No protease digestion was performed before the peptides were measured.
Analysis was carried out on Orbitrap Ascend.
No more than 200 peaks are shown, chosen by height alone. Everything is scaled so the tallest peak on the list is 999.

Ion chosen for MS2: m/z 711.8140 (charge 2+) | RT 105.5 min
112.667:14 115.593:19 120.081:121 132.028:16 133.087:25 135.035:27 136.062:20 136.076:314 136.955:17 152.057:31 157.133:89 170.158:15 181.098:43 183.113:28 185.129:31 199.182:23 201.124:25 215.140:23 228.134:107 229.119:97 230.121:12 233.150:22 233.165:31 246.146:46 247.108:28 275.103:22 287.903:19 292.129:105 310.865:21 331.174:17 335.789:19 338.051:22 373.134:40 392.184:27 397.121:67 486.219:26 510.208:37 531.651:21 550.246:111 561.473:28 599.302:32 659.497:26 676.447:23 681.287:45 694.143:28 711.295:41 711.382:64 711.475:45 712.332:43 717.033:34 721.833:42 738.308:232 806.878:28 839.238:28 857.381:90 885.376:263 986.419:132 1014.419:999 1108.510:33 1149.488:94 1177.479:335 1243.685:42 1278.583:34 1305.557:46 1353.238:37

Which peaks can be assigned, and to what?
246.146 → y2
550.246 → b4
681.287 → b5
738.308 → b6
885.376 → b7
1014.419 → b8
1177.479 → b9
228.134 → y2-18
229.119 → y2-17
392.184 → y3-17
857.381 → a7
986.419 → a8
1149.488 → a9
292.129 → internal YQ
120.081 → imm F
136.076 → imm Y
230.121 → y2-17 isotope

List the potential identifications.
RMFDMGFEYQV [almost certain]

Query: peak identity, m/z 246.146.
For m/z 246.146, the assignment is y2: the last 2 residues (QV), charge 1+.

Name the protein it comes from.
ATP-dependent RNA helicase DDX42 (DDX42, Q86XP3), residues 411 to 421.